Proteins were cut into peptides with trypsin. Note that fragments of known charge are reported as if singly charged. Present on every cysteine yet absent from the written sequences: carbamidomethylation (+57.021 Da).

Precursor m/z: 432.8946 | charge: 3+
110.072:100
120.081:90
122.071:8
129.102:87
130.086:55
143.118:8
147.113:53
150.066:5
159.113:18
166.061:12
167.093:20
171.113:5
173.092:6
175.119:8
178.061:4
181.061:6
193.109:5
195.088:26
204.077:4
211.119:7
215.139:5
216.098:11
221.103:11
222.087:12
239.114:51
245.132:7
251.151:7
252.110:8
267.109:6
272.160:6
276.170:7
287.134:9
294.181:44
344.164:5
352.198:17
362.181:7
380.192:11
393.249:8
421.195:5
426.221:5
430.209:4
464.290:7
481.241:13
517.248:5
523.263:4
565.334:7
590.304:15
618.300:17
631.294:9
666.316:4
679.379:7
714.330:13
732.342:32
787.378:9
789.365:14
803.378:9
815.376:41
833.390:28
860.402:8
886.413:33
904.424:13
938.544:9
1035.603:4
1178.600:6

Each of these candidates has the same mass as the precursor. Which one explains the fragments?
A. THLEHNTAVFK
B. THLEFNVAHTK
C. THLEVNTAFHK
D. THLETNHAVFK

Candidate A, THLEHNTAVFK. The counts of b and y ions that match are 13 for A, 4 for B, 4 for C and 9 for D.

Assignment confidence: secure
Interpreted peaks: 110.072 (H immonium), 120.081 (F immonium), 129.102 (y1-H2O+), 130.086 (y1-NH3+), 143.118 (int(AV-CO)), 147.113 (y1+), 171.113 (int(AV)), 173.092 (int(TA)), 211.119 (a2+), 216.098 (int(NT)), 221.103 (b2-H2O+), 239.114 (b2+), 251.151 (int(HL)), 252.110 (int(HN)), 267.109 (int(EH)), 272.160 (int(TAV)), 276.170 (y2-H2O+), 287.134 (int(NTA)), 294.181 (y2+), 352.198 (b3+), 362.181 (int(HLE-H2O)), 380.192 (int(HLE)), 393.249 (y3+), 464.290 (y4+), 481.241 (b4+), 517.248 (int(HLEH)), 565.334 (y5+), 590.304 (a5+), 618.300 (b5+), 679.379 (y6+), 714.330 (b6-H2O+), 732.342 (b6+), 815.376 (b7-H2O+), 833.390 (b7+), 886.413 (b8-H2O+), 904.424 (b8+), 1178.600 (y10-NH3+)